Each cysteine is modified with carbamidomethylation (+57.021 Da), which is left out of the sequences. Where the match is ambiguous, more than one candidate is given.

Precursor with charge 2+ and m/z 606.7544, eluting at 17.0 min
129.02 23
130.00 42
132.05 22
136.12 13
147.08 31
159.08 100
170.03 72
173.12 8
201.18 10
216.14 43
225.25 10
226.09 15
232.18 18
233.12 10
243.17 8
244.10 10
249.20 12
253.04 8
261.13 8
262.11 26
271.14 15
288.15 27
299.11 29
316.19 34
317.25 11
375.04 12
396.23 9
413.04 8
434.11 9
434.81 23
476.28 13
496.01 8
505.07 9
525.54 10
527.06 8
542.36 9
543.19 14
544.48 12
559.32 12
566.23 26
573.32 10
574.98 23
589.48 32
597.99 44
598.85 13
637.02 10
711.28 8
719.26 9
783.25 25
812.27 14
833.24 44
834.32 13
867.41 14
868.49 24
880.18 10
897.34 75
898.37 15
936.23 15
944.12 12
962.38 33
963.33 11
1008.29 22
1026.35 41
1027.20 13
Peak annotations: 129.02 (y1-H2O), 147.08 (y1), 244.10 (y2-H2O), 262.11 (y2), 288.15 (a2), 316.19 (b2), 413.04 (b3-NH3), 476.28 (y4), 597.99 (prec-H2O^2), 719.26 (b5-H2O), 783.25 (y6), 897.34 (y7), 898.37 (y7 13C), 1026.35 (y8), 1027.20 (y8 13C)
First choice: WENCM[Oxidation]TIDK (prob. 99%)
Modifications: oxidation on M5
Monoisotopic mass: 1211.4951 Da
Mass error: -0.7 ppm
Explained intensity: 30%
Backbone bonds with an ion: 6 of 8
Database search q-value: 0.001
Protein: Plasma alpha-L-fucosidase (FUCA2, Q9BTY2)
Location: 291-299
Taxon: Homo sapiens
Observed mass: 1211.494 Da
Stretches of unproven order: C4-M5, T6-I7

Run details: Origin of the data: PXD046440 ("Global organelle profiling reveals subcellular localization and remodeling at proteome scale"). Species in the dataset: Homo sapiens and Human coronavirus OC43. The study maps the subcellular location of human proteins by immuno-capture of organelles and subcellular structures from HEK293 cells carrying CRISPR-introduced endogenous tags, followed by mass spectrometry. It also profiles how protein localization changes after infection with coronavirus OC43. A centrifugation-based nuclear/organelle/cytosol fractionation complements the immunoprecipitations. Conditions of this sample: strain: HEK293; material: cells. Proteins were cut into peptides with trypsin. Instrument: Orbitrap Fusion Lumos (fragmentation by HCD). MS2 resolution: low (0.5 m/z tolerance).